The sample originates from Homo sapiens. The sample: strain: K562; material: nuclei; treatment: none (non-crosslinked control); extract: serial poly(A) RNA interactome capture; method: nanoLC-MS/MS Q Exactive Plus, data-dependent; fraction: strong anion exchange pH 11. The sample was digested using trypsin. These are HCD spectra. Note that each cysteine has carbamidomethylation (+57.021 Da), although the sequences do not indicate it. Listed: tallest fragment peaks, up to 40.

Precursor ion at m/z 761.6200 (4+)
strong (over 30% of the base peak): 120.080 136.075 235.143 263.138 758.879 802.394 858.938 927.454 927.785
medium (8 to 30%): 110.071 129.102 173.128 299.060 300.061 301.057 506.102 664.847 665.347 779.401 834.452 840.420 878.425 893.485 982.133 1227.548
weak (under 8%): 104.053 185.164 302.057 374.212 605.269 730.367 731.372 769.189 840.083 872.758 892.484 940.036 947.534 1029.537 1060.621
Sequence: VYFDTENKETVISGMGELHLEIYAQR selected as M+1
Confidence in the match: 0.45
Not ruled out: VYFDTEN[+0.9840]KETVISGMGELHLEIYAQR (0.45)
From protein: Elongation factor G, mitochondrial (GFM1, Q96RP9)
Neutral mass: 3042.451 Da (M+1 peak)
Annotation for the leading candidate:
immonium M 104.053
immonium H 110.071
immonium F 120.080
immonium Y 136.075
a2 235.143
b2 263.138
y3 374.212
b10-H2O 2+ 605.269
y11 2+ 664.847
y11 2+ iso1 665.347
y12 2+ 730.367
y13 2+ 758.879
y6 779.401
y14 2+ 802.394
y22 3+ 840.083
y22 3+ iso1 840.420
y15 2+ 858.938
y23 3+ 878.425
y7 892.484
y7 iso1 893.485
y24 3+ 927.454
y24 3+ iso1 927.785
y8 1029.537
b10 1227.548